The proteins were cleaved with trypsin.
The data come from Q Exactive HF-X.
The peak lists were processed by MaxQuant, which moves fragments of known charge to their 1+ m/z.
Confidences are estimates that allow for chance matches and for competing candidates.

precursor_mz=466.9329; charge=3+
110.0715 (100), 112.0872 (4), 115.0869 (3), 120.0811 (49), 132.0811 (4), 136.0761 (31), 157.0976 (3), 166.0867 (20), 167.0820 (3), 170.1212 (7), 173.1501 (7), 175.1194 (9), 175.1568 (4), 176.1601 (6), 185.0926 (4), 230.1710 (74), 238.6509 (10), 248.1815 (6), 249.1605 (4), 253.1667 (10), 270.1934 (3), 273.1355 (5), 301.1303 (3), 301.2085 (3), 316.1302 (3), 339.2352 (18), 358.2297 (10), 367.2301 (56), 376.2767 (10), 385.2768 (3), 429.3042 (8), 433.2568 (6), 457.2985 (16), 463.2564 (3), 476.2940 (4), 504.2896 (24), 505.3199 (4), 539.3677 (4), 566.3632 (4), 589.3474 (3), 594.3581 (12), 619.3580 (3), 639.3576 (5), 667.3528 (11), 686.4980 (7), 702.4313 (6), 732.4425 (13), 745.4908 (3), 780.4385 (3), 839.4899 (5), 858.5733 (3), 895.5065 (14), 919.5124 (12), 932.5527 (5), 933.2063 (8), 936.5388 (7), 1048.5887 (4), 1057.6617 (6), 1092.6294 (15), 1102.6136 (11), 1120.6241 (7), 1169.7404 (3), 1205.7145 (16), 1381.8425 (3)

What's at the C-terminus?
F, phenylalanine.

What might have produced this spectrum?
[TMT6plex]-HHYLRPSLF [high, 99%]

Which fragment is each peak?
110.0715 immonium H
112.0872 immonium R-NH3
120.0811 immonium F
136.0761 immonium Y
157.0976 internal-PS-CO
166.0867 y1
167.0820 internal-PS-H2O
185.0926 internal-PS
230.1710 tag ion
270.1934 internal-LR
273.1355 internal-HY-CO
301.1303 internal-HY
339.2352 a1
367.2301 b1
433.2568 internal-YLR
463.2564 y4
476.2940 a2
504.2896 b2
619.3580 y5
639.3576 a3
667.3528 b3
732.4425 y6
780.4385 b4
895.5065 y7
919.5124 b5-NH3
936.5388 b5
1092.6294 a7
1102.6136 b7-H2O
1120.6241 b7

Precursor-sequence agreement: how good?
theoretical_mz=466.9330; error=-0.2 ppm.

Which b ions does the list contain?
b1, b2, b3, b4, b5 and b7.

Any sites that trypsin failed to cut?
Zero.